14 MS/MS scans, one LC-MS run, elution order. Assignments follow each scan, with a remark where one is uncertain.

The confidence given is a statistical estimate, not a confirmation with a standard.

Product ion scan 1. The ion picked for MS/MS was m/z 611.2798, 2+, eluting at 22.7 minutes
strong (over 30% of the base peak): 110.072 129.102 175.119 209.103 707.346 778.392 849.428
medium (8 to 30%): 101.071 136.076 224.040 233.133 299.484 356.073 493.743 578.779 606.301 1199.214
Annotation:
ion	m/z
immonium H	110.07
y8	849.43
y7	778.39
y6	707.35
y1	175.12
internal-HA	209.10
y9++	493.74
precursor-CH4SO++	578.78
y5	606.30
Proposed sequence: M(ox)SHAATSALC(cam)R with an M+1 precursor
Confidence: confident
Not ruled out: n/a
Modifications: oxidation on M1 and carbamidomethylation on C10
Elemental formula: C47H81N17O17S2
Share of listed intensity explained: 72%
Protein match: Disco-interacting protein 2 homolog A (DIP2A, Q14689)

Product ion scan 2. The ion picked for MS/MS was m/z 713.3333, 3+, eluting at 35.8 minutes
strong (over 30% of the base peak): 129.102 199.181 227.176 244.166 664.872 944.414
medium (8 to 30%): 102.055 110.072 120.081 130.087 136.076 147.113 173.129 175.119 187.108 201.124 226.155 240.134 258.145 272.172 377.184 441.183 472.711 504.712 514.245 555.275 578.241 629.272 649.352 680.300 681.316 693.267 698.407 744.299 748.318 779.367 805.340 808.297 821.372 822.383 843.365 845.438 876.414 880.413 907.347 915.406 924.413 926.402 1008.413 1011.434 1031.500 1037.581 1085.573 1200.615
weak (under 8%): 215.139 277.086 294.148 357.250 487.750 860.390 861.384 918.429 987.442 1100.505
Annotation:
ion	m/z
a2	199.18
y1-H2O	129.10
b2	227.18
y8	1008.41
immonium H	110.07
internal-GVT-H2O	240.13
y1	147.11
y6	808.30
y4	578.24
y8++	504.71
internal-GVT	258.15
b9	1031.50
y3	441.18
y1-NH3	130.09
immonium E	102.06
b6	698.41
y5	693.27
b7	845.44
b8++	487.75
b17-H2O++	987.44
Proposed sequence: IIEKDVM(ox)EGVTVDDHMM(diox)K
Confidence: tentative
Not ruled out: IIEKDVM(ox)EGVTVDDHM(diox)MK [tentative]
Protein match: DBIRD complex subunit ZNF326 (ZNF326, Q5BKZ1)

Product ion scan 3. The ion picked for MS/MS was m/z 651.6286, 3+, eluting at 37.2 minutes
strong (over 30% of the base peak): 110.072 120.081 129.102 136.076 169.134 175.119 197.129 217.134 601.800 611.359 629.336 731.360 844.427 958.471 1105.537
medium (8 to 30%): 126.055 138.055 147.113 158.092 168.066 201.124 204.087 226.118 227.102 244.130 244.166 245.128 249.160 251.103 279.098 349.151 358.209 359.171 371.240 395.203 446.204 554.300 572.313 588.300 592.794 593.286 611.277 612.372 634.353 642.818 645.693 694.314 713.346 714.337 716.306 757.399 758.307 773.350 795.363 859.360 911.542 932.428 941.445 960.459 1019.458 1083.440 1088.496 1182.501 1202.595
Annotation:
ion	m/z
y1	175.12
immonium Y	136.08
immonium H	110.07
y7-CH4SO	795.36
y6-CH4SO	694.31
b2-H2O	226.12
y9-CH4SO	1019.46
y1-NH3	158.09
b2	244.13
y3	395.20
y7	859.36
b2-NH3	227.10
y5	611.28
y9	1083.44
y12++	716.31
y6	758.31
Proposed sequence: KDYINAYSHTM(ox)SEYGR with an M+2 precursor
Confidence: fairly confident
Not ruled out: n/a
Modifications: oxidation on M11
Elemental formula: C84H123N23O29S
Share of listed intensity explained: 23%
Protein match: Syntaxin-18 (STX18, Q9P2W9)

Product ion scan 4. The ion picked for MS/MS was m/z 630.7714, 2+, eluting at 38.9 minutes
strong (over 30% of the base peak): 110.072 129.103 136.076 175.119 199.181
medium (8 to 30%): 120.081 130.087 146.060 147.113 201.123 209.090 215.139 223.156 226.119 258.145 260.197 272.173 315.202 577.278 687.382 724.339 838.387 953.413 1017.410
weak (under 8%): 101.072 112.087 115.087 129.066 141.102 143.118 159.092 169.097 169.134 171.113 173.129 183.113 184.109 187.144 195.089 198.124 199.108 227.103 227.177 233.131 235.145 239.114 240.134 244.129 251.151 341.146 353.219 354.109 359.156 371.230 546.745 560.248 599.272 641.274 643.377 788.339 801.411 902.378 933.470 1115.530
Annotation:
ion	m/z
y1	175.12
b2-H2O	226.12
immonium F	120.08
y7-CH4SO	953.41
y6-CH4SO	838.39
y7	1017.41
y5-CH4SO	724.34
b3	359.16
b2	244.13
y4	641.27
b3-H2O	341.15
y5	788.34
y6	902.38
b2-NH3	227.10
immonium R-NH3	112.09
immonium W	159.09
Proposed sequence: DKDNFW(diox)M(ox)TR
Confidence: fairly confident
Not ruled out: n/a
Modifications: dioxidation on W6 and oxidation on M7
Elemental formula: C53H77N15O19S
Share of listed intensity explained: 27%
Protein match: Actin-related protein 2 (ACTR2, P61160)

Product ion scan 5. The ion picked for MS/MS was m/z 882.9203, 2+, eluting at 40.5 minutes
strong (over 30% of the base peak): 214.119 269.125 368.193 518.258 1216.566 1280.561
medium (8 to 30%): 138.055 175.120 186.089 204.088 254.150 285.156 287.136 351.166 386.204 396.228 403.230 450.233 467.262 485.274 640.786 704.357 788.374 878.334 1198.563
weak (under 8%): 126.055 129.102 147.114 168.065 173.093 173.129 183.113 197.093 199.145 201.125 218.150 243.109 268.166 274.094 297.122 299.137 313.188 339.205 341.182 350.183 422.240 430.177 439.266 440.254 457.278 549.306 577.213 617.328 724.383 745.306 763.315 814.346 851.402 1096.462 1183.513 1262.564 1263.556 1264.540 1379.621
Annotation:
ion	m/z
b4-H2O	368.19
y12	1280.56
y12-CH4SO	1216.57
b2	214.12
y5	518.26
internal-NAT-H2O	269.13
b4	386.20
b5-H2O	467.26
b3	285.16
y4	403.23
y12++	640.79
y7	704.36
internal-NA	186.09
internal-NAT	287.14
b5	485.27
y1-H2O	129.10
y12-H2O	1262.56
y8	851.40
internal-PSN	299.14
y6	617.33
internal-PSNMM(ox)	577.21
a5	457.28
y1	147.11
b2-NH3	197.09
y11	1183.51
y2	218.15
internal-PSNM	430.18
y2-NH3	201.13
internal-AT	173.09
y13	1379.62
Proposed sequence: VNATVPSNMM(ox)SVN(deam)GQAK
Confidence: fairly confident
Not ruled out: VNATVPSNM(ox)MSVN(deam)GQAK [doubtful]
Modifications: oxidation on M10 and deamidation on N13
Elemental formula: C71H121N21O27S2
Share of listed intensity explained: 70%
Protein match: Golgi resident protein GCP60 (ACBD3, Q9H3P7)

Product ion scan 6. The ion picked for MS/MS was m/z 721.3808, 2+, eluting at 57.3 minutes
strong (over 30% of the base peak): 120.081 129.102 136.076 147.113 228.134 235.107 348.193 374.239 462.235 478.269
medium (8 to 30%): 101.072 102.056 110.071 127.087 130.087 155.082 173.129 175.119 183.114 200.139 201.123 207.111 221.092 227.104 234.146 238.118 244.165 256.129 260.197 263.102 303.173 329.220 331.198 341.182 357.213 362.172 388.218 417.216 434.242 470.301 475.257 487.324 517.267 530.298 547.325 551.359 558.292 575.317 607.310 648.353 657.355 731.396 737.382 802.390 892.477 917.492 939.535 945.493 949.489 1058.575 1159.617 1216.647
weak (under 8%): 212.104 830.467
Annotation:
ion	m/z
y1-H2O	129.10
y1	147.11
y4	388.22
y9	945.49
y13++	657.36
y1-NH3	130.09
y3	331.20
y7	731.40
y10	1058.58
y5	517.27
a2	101.07
y12	1216.65
immonium E	102.06
y13-H2O++	648.35
y11	1159.62
y2	234.15
y8	830.47
Proposed sequence: AGPGTLS(fo)VTIEGPSK
Confidence: fairly confident
Not ruled out: n/a
Modifications: formylation on S7
Elemental formula: C62H104N16O23
Share of listed intensity explained: 22%
Protein match: Filamin-B (FLNB, O75369)

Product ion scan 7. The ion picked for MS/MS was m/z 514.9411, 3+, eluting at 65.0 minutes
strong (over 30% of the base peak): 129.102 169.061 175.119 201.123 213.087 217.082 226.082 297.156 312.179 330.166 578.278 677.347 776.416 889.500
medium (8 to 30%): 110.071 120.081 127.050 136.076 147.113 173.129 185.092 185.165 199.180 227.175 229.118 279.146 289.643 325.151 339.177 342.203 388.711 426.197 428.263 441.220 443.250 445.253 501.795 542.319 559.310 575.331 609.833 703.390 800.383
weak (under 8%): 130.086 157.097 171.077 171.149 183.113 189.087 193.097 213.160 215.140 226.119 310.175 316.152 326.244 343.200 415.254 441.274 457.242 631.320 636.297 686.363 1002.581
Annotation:
ion	m/z
y5	677.35
y6	776.42
b2	169.06
internal-VT	201.12
y4	578.28
a4	297.16
internal-TDL	330.17
y2	312.18
b3	226.08
y1	175.12
internal-GV-CO	129.10
internal-TD	217.08
y7	889.50
y3	441.22
internal-DL	229.12
y8++	501.80
y10++	609.83
internal-TDLL	443.25
y4++	289.64
y7++	445.25
b4	325.15
internal-LL	227.18
internal-DLL	342.20
internal-VT-CO	173.13
internal-LL-CO	199.18
immonium H	110.07
y6++	388.71
y9++	559.31
y5++	339.18
b5	426.20
internal-LV-CO	185.17
internal-LV	213.16
y8	1002.58
internal-TD-CO	189.09
internal-GV	157.10
internal-VTD	316.15
internal-VT-H2O	183.11
internal-DLLV	441.27
internal-LLV	326.24
b7-H2O	636.30
Proposed sequence: AN(-nh3)GVTDLLVVHEHR
Confidence: leaning
Not ruled out: n/a

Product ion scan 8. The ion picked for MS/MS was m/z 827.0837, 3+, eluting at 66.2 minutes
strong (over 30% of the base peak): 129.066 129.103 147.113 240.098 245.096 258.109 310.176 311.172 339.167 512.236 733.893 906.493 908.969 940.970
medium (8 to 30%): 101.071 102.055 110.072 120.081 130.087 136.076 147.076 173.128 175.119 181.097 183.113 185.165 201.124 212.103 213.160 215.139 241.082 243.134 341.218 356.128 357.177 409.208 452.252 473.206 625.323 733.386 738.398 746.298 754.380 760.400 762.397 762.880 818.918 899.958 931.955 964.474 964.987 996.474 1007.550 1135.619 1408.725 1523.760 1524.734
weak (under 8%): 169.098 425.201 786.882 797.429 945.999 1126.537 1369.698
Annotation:
ion	m/z
b3-H2O	339.17
b2-H2O	240.10
b2	258.11
y17++	940.97
y2	310.18
y1-H2O	129.10
y8	906.49
y17-CH4SO++	908.97
y4	512.24
internal-PM(ox)	245.10
y1	147.11
b3	357.18
a1	102.06
immonium Y	136.08
internal-PM(ox)LN(deam)	473.21
internal-QVL	341.22
y14	1523.76
y2-NH3++	147.08
internal-VL	213.16
y5	625.32
internal-LE	243.13
y13	1408.73
b2-NH3	241.08
y14++	762.40
b4-H2O	452.25
internal-IS	201.12
y9	1007.55
y1-NH3	130.09
internal-VL-CO	185.17
immonium Q	101.07
internal-IS-CO	173.13
y18-H2O++	996.47
y6	738.40
internal-LE-CO	215.14
internal-IS-H2O	183.11
y15++	818.92
y10	1135.62
y17-H2O++	931.96
y3	425.20
internal-PA	169.10
Proposed sequence: EQVLEPM(ox)LN(deam)GTDKTPALISDYK
Confidence: confident
Not ruled out: n/a
Modifications: oxidation on M7 and deamidation on N9
Elemental formula: C108H175N25O39S
Share of listed intensity explained: 75%
Protein match: DNA topoisomerase 2-beta (TOP2B, Q02880)

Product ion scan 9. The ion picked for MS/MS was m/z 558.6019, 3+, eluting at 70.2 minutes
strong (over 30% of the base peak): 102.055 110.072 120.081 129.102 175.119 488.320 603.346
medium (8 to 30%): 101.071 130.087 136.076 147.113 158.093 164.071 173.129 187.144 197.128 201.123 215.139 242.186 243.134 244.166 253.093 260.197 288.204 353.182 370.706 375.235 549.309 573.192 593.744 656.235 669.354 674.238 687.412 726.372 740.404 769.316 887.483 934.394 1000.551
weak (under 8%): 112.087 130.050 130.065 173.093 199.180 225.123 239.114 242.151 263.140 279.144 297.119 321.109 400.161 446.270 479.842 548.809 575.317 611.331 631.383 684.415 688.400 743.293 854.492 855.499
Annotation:
ion	m/z
immonium H	110.07
y5	603.35
immonium E	102.06
y1	175.12
immonium F	120.08
y4	488.32
immonium Y	136.08
internal-TI	215.14
y6	740.40
b5	674.24
internal-TI-H2O	197.13
y6++	370.71
y3	375.24
internal-DH	253.09
b5-H2O	656.24
b6-H2O	769.32
internal-IS	201.12
y2	288.20
y1-NH3	158.09
internal-TI-CO	187.14
b4	573.19
a1	164.07
b9++	593.74
b7	934.39
y8	1000.55
internal-IS-CO	173.13
b2	321.11
internal-FHD	400.16
immonium R-NH3	112.09
internal-HT	239.11
Proposed sequence: (fo)-YEDHTIFHDISLR
Confidence: fairly confident
Not ruled out: n/a
Modifications: formylation on the N-terminus
Elemental formula: C75H108N20O24
Share of listed intensity explained: 62%
Protein match: Small ribosomal subunit protein uS5m (MRPS5, P82675)

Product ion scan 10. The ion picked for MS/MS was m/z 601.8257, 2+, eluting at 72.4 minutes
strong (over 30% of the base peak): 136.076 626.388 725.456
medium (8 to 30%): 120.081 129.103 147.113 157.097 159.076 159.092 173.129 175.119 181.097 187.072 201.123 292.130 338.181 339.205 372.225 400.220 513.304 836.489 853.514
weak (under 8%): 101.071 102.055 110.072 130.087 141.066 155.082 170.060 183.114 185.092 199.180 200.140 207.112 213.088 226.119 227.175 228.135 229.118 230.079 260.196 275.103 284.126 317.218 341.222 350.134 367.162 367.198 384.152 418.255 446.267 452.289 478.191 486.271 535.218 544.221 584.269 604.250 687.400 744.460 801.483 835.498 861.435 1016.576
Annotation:
ion	m/z
immonium Y	136.08
y7	725.46
y6	626.39
y5	513.30
internal-YQ	292.13
y8-NH3	836.49
y1-H2O	129.10
a2	159.08
y1	147.11
y4	400.22
y8	853.51
b2	187.07
internal-GV	157.10
internal-IL-CO	199.18
y9	1016.58
y1-NH3	130.09
b3	350.13
internal-IL	227.18
immonium Q	101.07
y8-H2O++	418.26
b4	478.19
internal-QV-CO	200.14
internal-LD(-h2o)GV	367.20
internal-QV	228.14
y8-H2O	835.50
Proposed sequence: DAYQVILD(-h2o)GVK
Confidence: fairly confident
Not ruled out: n/a
Modifications: dehydration on D8
Elemental formula: C55H87N13O17
Share of listed intensity explained: 64%
Protein match: Apoptosis inhibitor 5 (API5, Q9BZZ5)

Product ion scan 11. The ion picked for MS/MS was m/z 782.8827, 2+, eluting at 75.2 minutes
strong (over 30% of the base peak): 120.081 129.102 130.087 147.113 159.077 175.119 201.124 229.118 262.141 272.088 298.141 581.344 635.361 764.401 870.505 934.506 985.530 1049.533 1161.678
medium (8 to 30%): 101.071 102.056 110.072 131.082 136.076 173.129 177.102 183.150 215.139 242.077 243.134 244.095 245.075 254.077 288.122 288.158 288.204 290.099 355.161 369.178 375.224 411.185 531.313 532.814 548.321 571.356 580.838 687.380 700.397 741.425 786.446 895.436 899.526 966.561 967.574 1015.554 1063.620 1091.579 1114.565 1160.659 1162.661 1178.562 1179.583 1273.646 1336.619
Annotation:
ion	m/z
a2	201.12
b2	229.12
y1	175.12
y8-CH4SO	870.51
y9-CH4SO	985.53
y5	635.36
y6	764.40
b3-H2O	298.14
y8	934.51
y9	1049.53
b4-H2O	369.18
immonium E	102.06
y5-CH4SO	571.36
y6-CH4SO	700.40
y10	1178.56
y2	288.20
y12	1336.62
a3	288.16
y4	548.32
internal-SAE	288.12
Proposed sequence: DLSAEN(deam)GLESLM(ox)LR
Confidence: confident
Not ruled out: n/a
Modifications: deamidation on N6 and oxidation on M12
Elemental formula: C64H109N17O26S
Share of listed intensity explained: 41%
Protein match: Carboxypeptidase D (CPD, O75976)

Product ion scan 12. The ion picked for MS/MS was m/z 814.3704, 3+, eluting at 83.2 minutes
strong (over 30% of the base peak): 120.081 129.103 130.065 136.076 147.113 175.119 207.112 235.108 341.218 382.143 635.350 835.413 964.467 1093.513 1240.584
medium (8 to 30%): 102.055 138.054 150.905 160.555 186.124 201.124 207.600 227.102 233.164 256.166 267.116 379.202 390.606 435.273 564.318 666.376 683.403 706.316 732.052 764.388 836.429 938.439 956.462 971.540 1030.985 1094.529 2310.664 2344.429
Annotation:
ion	m/z
immonium Y	136.08
y10	1240.58
b2	235.11
a2	207.11
immonium F	120.08
b3	382.14
y8	964.47
y9	1093.51
y5	635.35
y1	175.12
y3	435.27
y16++	956.46
immonium E	102.06
internal-GK	186.12
y4	564.32
y6	764.39
Proposed sequence: YAM(ox)FLEDEGKFEEAEAEFIR with an M+1 precursor
Confidence: confident
Not ruled out: n/a
Modifications: oxidation on M3
Elemental formula: C110H158N24O37S
Share of listed intensity explained: 52%
Protein match: Intraflagellar transport protein 172 homolog (IFT172, Q9UG01)

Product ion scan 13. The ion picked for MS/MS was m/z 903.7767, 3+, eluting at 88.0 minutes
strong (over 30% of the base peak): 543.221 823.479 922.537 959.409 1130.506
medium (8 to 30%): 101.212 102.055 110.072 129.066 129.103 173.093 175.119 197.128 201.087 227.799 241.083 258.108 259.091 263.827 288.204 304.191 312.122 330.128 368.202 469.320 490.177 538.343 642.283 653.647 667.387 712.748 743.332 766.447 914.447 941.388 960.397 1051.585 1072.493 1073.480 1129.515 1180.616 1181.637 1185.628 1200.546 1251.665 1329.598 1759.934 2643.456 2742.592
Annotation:
ion	m/z
y7	823.48
b8	959.41
y8	922.54
b4	543.22
a1	102.06
y5	667.39
immonium H	110.07
y9	1051.59
y4	538.34
internal-AEE	330.13
y1	175.12
y11	1251.67
b11	1200.55
internal-AE	201.09
b12	1329.60
b9	1072.49
y2	288.20
y10	1180.62
b10	1129.52
b5	642.28
y6	766.45
internal-GA	129.07
b8-H2O	941.39
internal-EE-H2O	241.08
internal-EE	259.09
internal-GAE	258.11
b6	743.33
internal-AE-CO	173.09
Proposed sequence: (fo)-TFEHVTSEIGAEEAEEVGVEHLLR
Confidence: fairly confident
Not ruled out: n/a
Modifications: formylation on the N-terminus
Elemental formula: C117H181N31O43
Share of listed intensity explained: 72%
Protein match: 26S proteasome non-ATPase regulatory subunit 7 (PSMD7, P51665)

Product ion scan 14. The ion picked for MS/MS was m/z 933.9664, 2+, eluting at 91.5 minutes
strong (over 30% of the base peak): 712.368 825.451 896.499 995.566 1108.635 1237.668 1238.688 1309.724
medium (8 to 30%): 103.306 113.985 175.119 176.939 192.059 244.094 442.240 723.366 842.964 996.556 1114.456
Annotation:
ion	m/z
y9	896.50
y10	995.57
y11	1108.64
y7	712.37
y12	1237.67
y8	825.45
b2	244.09
y4	442.24
y1	175.12
Proposed sequence: NEEDAAELVALAQAVN(-nh3)AR
Confidence: leaning
Not ruled out: n/a

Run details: The biological material was derived from Homo sapiens. Sample details: strain: VCaP; material: prostate cancer cell line. The proteins were cleaved with trypsin. Recorded with HCD fragmentation (instrument: Q Exactive Plus).